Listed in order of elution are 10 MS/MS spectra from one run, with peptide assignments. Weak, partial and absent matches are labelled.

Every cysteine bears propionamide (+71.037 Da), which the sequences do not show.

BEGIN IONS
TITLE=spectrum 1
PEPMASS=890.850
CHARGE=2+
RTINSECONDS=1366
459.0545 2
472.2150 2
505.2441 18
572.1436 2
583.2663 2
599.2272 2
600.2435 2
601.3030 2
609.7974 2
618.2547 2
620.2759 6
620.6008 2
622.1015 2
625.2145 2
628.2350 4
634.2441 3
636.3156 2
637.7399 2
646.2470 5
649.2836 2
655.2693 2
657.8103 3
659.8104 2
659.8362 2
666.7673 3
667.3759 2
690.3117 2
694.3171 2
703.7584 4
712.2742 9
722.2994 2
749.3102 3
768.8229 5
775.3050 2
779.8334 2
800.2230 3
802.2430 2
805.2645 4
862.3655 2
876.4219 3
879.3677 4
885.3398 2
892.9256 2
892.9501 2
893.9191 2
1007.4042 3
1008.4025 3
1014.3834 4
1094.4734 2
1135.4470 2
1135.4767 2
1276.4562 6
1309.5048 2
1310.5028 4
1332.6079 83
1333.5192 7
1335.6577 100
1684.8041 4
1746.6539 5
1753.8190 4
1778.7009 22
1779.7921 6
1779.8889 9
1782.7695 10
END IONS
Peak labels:
505.2441  y4
620.2759  y5 +D
749.3102  y6 +E
1007.4042  y8 +EE
1135.4470  y9 +Q
1309.5048  y10 +C
712.2742  y11++ +N
768.8229  y12++ +L
646.2470  b5
1276.4562  b10
703.7584  y11-NH3++
628.2350  b5-H2O
885.3398  b7-H2O
1014.3834  b8-H2O
618.2547  a5
1008.4025  y8 iso1
Possible peptides: {"EDLNCQEEEDPM(ox)NK": "99%"}

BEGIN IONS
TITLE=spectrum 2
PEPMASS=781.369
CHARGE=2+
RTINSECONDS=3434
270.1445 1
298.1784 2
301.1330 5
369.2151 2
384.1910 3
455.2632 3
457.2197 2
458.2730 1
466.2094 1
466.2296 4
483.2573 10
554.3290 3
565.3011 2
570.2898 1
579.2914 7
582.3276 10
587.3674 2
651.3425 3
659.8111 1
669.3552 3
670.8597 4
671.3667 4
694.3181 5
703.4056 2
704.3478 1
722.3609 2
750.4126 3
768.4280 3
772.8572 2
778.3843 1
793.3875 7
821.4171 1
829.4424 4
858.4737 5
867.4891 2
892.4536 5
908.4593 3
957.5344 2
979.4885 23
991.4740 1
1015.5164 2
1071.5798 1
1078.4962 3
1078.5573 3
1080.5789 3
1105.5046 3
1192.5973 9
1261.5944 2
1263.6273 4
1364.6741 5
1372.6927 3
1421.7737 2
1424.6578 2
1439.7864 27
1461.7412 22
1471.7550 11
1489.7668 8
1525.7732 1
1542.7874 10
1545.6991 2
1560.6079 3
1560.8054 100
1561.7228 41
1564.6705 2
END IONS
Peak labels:
587.3674  y4
991.4740  y7 +CDD
1105.5046  y8 +N
1261.5944  y10 +GV
1424.6578  y11 +Y
301.1330  b2 +HY
457.2197  b4 +GV
694.3181  b11++
772.8572  prec-NH3++
1561.7228  prec
Possible peptides: {"HYGVNCDDWLLR": "90%"}

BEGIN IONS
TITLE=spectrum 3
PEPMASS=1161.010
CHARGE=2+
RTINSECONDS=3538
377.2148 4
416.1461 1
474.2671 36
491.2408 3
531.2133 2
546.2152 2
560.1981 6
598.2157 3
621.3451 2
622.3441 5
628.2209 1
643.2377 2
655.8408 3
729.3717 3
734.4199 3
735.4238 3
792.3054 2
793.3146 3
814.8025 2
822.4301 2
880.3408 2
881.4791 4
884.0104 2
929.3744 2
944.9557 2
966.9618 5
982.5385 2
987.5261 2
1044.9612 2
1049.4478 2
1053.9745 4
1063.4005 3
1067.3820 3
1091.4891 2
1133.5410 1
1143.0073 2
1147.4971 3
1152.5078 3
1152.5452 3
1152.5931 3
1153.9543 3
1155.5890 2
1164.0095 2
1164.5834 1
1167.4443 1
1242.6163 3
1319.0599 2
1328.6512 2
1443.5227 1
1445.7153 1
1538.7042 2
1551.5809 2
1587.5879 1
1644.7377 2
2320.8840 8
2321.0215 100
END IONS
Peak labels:
377.2148  y3 +TTR
474.2671  y4 +P
621.3451  y5 +F
734.4199  y6 +I
881.4791  y7 +F
982.5385  y8 +T
1328.6512  y12
792.3054  b8
1167.4443  b12
1587.5879  b16
1152.5078  prec-NH3++
2321.0215  prec
Possible peptides: {"ESTDGSTNSNSSDGTFIFPTTR": "90%"}

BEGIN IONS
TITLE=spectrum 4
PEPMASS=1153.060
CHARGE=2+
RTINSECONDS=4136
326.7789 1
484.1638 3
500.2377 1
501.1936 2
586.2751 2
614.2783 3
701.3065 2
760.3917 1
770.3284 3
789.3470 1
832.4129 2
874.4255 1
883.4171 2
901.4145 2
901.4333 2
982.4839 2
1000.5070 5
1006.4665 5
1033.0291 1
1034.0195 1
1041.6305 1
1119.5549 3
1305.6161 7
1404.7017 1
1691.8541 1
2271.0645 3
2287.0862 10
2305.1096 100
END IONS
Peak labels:
832.4129  y8
1006.4665  y9 +C
1119.5549  y10 +I
1305.6161  y11 +W
1404.7017  y12 +V
1691.8541  y15 +SSL
501.1936  b4
614.2783  b5 +L
701.3065  b6 +S
901.4333  b8 +SL
1000.5070  b9 +V
484.1638  b4-NH3
770.3284  b7-H2O
883.4171  b8-H2O
982.4839  b9-H2O
2305.1096  prec
500.2377  QEEL internal
Possible peptides: {"NQEELSSLVWICTSTHSATK": "90%"}

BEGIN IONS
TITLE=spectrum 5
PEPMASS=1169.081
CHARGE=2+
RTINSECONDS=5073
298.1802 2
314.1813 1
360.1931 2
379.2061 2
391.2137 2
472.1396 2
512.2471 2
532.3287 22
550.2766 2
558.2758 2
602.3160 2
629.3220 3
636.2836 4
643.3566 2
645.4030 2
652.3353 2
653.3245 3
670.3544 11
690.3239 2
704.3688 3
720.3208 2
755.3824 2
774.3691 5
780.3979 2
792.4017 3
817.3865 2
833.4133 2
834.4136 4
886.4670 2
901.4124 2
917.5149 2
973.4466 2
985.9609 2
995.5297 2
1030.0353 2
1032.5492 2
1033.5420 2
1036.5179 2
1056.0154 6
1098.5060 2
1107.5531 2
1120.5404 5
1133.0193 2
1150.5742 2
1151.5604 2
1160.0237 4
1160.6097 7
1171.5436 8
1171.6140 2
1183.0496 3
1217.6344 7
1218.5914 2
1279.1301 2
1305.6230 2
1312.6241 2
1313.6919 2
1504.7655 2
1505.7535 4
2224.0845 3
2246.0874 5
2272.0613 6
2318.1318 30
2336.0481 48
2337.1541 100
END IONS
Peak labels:
532.3287  y4
645.4030  y5 +L
917.5149  y8 +GSQ
1032.5492  y9 +D
1217.6344  y11 +NA
1504.7655  y13 +CI
834.4136  y14++ +Y
2224.0845  y19
670.3544  b6
833.4133  b7 +Y
1120.5404  b9 +CI
1305.6230  b11 +NA
1313.6919  y12-NH3
652.3353  b6-H2O
653.3245  b6-NH3
2337.1541  prec
Possible peptides: {"LNSQNLYCINADGSQLPLFR": "90%"}

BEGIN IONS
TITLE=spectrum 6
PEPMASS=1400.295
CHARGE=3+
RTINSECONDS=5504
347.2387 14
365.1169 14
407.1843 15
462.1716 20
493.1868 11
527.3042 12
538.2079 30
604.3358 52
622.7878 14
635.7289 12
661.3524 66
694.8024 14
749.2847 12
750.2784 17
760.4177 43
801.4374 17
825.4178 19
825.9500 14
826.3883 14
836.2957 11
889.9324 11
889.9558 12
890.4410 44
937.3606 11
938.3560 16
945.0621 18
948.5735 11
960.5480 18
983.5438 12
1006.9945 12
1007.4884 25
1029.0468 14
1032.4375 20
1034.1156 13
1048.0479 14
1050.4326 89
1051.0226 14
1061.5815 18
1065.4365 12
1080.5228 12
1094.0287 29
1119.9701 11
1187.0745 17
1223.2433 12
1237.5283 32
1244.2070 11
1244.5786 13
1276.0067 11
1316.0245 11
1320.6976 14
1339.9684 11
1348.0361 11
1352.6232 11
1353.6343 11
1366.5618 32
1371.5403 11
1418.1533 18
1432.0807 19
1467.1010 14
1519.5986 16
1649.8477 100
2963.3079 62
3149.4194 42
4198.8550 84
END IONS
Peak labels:
604.3358  y5
661.3524  y6 +G
760.4177  y7 +V
960.5480  y9 +TV
1061.5815  y10 +T
1320.6976  y13 +SAT
1649.8477  y16 +PTM
825.4178  y16++
889.9558  y17++ +E
1006.9945  y19++ +SF
1094.0287  y21++ +SS
1187.0745  y23++ +SV
1244.5786  y24++ +D
2963.3079  y28
3149.4194  y29 +W
749.2847  b6
836.2957  b7 +S
937.3606  b8 +T
1050.4326  b9 +L
1032.4375  b9-H2O
4198.8550  prec
1007.4884  y19++ iso1
Possible peptides: {"M(ox)ESQQESTLWEMQSDSVSSSFEPTMSATTTVVGEQISK": "90%"}

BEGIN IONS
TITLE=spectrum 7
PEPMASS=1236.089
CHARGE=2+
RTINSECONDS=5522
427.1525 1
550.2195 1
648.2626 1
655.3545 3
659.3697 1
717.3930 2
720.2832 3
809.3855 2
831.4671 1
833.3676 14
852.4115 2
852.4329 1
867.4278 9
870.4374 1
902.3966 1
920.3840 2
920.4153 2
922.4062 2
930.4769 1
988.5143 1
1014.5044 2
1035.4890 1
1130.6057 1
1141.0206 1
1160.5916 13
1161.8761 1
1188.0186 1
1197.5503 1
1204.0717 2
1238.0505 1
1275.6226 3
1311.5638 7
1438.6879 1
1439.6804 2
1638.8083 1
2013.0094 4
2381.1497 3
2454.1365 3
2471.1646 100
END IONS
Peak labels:
655.3545  y5
867.4278  y7 +PD
1160.5916  y10 +PPV
1275.6226  y11 +D
1438.6879  y12 +Y
1638.8083  y14 +SI
720.2832  b6
833.3676  b7 +L
920.3840  b8 +S
1311.5638  b11 +IYD
902.3966  b8-H2O
2471.1646  prec
Possible peptides: {"SQEDPYLSIYDPPVPDFTIM(ox)K": "90%"}

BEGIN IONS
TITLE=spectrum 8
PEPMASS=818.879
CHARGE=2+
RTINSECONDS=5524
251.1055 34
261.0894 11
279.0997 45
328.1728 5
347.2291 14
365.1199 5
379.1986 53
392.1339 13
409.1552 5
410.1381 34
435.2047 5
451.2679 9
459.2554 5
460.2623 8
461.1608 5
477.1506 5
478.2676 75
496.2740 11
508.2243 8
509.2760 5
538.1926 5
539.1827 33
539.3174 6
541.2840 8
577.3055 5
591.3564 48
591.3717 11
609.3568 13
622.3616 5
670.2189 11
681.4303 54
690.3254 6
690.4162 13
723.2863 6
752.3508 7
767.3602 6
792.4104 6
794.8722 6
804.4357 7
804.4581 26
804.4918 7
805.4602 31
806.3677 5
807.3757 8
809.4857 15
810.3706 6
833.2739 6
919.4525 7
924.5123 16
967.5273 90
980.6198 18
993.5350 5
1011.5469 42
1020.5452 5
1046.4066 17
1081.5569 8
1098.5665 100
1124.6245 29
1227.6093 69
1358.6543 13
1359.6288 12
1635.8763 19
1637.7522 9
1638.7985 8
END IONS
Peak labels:
347.2291  y3 +TVK
478.2676  y4 +M
591.3564  y5 +I
690.4162  y6 +V
804.4581  y7 +N
967.5273  y8 +Y
1098.5665  y9 +M
1227.6093  y10 +E
1358.6543  y11 +M
279.0997  b2 +DY
410.1381  b3 +M
539.1827  b4 +E
670.2189  b5 +M
833.2739  b6 +Y
1046.4066  b8 +NV
460.2623  y4-H2O
1081.5569  y9-NH3
541.2840  y9-NH3++
752.3508  y12-H2O++
261.0894  b2-H2O
392.1339  b3-H2O
251.1055  a2
810.3706  prec-NH3++
409.1552  MYN internal
508.2243  MYNV internal
538.1926  EMYN internal
Possible peptides: {"DYMEMYNVIMTVK": "99%"}

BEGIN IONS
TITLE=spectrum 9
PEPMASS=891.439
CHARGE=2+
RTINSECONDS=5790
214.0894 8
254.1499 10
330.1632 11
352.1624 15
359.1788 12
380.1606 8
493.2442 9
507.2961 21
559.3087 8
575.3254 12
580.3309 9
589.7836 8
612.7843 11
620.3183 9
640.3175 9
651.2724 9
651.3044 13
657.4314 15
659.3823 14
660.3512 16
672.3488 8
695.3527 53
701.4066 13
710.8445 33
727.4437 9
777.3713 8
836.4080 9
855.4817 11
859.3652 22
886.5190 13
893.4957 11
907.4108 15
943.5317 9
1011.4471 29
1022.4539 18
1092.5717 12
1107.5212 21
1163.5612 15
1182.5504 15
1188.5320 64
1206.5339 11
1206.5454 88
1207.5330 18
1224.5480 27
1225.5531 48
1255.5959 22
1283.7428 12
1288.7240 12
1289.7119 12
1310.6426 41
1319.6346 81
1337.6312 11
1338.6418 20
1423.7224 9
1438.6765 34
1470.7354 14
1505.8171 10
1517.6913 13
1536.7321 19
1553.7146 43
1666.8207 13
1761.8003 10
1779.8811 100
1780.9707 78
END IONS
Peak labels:
1163.5612  y11
1310.6426  y12 +F
1423.7224  y13 +I
359.1788  b3 +ACL
1536.7321  b14
Possible peptides: {"ACLIFFDEIDAIGGAR": "90%"}

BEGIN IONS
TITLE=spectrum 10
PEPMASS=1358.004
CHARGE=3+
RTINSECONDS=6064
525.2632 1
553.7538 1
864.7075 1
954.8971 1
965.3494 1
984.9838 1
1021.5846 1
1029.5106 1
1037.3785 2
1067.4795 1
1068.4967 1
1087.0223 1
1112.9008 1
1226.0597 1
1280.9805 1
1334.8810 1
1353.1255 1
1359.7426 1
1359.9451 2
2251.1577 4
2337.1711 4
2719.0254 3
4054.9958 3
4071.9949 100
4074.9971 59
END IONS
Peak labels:
2251.1577  y21
4071.9949  prec
Possible peptides: {"TDSLTGEDSLLDCSLLSNPTTDLLEEFAPTAISAPVHK": "60%"}

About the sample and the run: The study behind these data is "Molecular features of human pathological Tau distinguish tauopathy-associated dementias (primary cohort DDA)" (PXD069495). Taxonomy: Homo sapiens. Recorded for this sample: material: cerebral cortex; clinical group: chronic traumatic encephalopathy; extract: sarkosyl-insoluble fraction. Proteins were subjected to digestion with trypsin. The mass spectrometer used for acquisition was timsTOF Pro.